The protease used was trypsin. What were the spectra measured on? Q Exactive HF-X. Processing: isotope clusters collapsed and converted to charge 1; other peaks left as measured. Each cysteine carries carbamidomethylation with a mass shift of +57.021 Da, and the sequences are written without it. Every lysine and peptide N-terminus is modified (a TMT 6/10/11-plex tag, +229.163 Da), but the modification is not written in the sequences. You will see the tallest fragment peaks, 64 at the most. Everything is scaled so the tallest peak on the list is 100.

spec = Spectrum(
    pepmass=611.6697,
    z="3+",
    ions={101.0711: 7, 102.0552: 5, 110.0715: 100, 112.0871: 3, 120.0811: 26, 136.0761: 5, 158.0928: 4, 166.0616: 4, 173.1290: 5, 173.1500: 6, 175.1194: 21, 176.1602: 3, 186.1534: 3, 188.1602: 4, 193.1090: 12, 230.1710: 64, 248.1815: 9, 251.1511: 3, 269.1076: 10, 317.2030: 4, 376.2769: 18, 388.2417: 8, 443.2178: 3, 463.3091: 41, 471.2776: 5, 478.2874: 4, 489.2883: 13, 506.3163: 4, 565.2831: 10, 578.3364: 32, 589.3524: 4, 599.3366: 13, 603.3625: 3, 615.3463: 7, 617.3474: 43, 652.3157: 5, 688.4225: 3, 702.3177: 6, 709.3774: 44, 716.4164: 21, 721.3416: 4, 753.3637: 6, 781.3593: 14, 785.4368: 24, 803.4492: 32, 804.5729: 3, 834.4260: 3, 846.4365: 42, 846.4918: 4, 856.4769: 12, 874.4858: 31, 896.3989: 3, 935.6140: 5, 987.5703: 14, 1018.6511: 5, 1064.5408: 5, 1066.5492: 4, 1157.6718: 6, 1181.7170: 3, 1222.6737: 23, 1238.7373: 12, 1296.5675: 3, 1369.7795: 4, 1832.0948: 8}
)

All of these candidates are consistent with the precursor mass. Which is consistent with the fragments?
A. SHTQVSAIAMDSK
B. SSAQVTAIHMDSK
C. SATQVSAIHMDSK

Candidate C: SATQVSAIHMDSK. How many b and y ions does each candidate match? 5 for A, 9 for B and 13 for C.

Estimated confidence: confident
Ions assigned:
- y1, 376.2769
- y2, 463.3091
- y3, 578.3364
- y4, 709.3774
- y5, 846.4365
- b1, 317.2030
- b2, 388.2417
- b3, 489.2883
- b4, 617.3474
- b5, 716.4164
- b6, 803.4492
- b7, 874.4858
- b8, 987.5703
- b3-H2O, 471.2776
- b4-H2O, 599.3366
- b6-H2O, 785.4368
- b7-H2O, 856.4769
- a4, 589.3524
- a5, 688.4225
- a7, 846.4918
- internal IH, 251.1511
- internal HM, 269.1076
- imm(Q), 101.0711
- imm(H), 110.0715
- whole tag, 230.1710